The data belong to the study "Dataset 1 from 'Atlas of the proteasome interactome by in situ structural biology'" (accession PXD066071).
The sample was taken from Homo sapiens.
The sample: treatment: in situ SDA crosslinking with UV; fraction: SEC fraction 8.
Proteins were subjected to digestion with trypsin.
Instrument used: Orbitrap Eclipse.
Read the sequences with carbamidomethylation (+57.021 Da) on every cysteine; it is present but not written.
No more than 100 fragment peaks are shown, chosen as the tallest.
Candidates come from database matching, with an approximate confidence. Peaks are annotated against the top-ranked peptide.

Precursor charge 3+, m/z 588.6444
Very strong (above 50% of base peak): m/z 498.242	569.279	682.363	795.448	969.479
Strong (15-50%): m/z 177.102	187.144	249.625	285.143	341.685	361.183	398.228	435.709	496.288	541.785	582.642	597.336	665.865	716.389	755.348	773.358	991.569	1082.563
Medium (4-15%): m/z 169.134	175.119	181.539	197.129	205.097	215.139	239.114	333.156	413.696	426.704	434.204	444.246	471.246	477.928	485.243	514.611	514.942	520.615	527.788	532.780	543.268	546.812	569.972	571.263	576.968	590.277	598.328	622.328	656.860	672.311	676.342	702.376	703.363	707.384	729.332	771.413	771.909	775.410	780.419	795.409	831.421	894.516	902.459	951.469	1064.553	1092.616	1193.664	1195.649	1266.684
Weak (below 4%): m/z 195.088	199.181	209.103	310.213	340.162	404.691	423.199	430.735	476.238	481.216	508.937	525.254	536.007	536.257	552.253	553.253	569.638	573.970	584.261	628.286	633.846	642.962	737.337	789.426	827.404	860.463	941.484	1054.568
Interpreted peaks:
569.279: y5
682.363: y6
498.242: y4
969.479: b9
795.448: y7
1082.563: b10
582.642: prec-H2O+++
361.183: y3
773.358: b7
991.569: y9
249.625: y4++
496.288: y9++
665.865: y12++
716.389: y13++
341.685: y6++
285.143: y5++
177.102: a2
435.709: b8++
541.785: b10++
398.228: y7++
755.348: b7-H2O
597.336: y11++
426.704: b8-H2O++
1266.684: b12
485.243: b9++
239.114: int. TH
1193.664: y11
520.615: y14+++
175.119: y1
656.860: y12-H2O++
672.311: b6
1092.616: y10
598.328: b11++
1195.649: b11
205.097: b2
894.516: y8
707.384: y13-H2O++
571.263: b5
780.419: y14++
546.812: y10++
333.156: b3
543.268: a5
434.204: b4
951.469: b9-H2O
477.928: y13+++
771.909: y14-NH3++
1064.553: b10-H2O
702.376: b13++
771.413: y14-H2O++
169.134: int. PV-CO
532.780: b10-H2O++
197.129: int. PV
569.972: y15+++ iso1
795.409: b15++
941.484: a9
553.253: b5-H2O
310.213: int. PVL
569.638: y15+++
476.238: b9-H2O++
633.846: b12++
340.162: int. THT
481.216: y4-NH3
1054.568: a10
209.103: int. AH
552.253: y5-NH3
195.088: int. HG
Suggested sequence: GFQTHTTPVLLAHGER (confidence 0.99)
Elemental formula: C78H122N24O23 | Mass error: -0.1 ppm | Intensity explained: 87% | Cleavages seen: 14 of 15 | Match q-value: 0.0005 | Protein: 26S proteasome non-ATPase regulatory subunit 2 (PSMD2, Q13200) | Protein positions: 864-879 | Termini: one end was not made by the enzyme